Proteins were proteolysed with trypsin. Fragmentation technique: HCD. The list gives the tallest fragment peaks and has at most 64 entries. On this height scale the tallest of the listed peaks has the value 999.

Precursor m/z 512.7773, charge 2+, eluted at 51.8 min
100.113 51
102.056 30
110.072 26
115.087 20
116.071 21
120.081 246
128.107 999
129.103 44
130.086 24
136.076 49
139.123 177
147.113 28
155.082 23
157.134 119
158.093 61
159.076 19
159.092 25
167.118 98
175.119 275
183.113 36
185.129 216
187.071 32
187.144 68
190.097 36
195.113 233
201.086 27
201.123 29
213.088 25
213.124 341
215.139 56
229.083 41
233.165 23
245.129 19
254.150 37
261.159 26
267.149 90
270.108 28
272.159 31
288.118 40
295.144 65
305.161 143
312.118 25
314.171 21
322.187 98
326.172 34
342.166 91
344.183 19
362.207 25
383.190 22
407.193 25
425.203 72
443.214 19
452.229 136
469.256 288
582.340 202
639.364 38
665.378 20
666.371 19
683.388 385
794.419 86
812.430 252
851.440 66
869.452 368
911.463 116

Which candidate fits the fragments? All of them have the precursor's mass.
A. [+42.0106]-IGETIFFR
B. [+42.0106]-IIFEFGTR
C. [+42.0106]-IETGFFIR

A.

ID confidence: 0.99
Matched peaks: 102.056 (immonium E), 120.081 (immonium F), 128.107 (a1+), 158.093 (y1-NH3+), 159.076 (int(GE-CO)), 175.119 (y1+), 185.129 (a2+), 187.071 (int(GE)), 187.144 (int(TI-CO)), 195.113 (b2-H2O+), 213.124 (b2+), 215.139 (int(TI)), 233.165 (int(IF-CO)), 261.159 (int(IF)), 267.149 (int(FF-CO)), 270.108 (int(GET-H2O)), 288.118 (int(GET)), 295.144 (int(FF)), 305.161 (y2-NH3+), 314.171 (a3+), 322.187 (y2+), 326.172 (int(ETI-H2O)), 342.166 (b3+), 344.183 (int(ETI)), 362.207 (int(TIF)), 425.203 (b4-H2O+), 443.214 (b4+), 452.229 (y3-NH3+), 469.256 (y3+), 582.340 (y4+), 665.378 (y5-H2O+), 683.388 (y5+), 794.419 (y6-H2O+), 812.430 (y6+), 851.440 (y7-H2O+), 869.452 (y7+)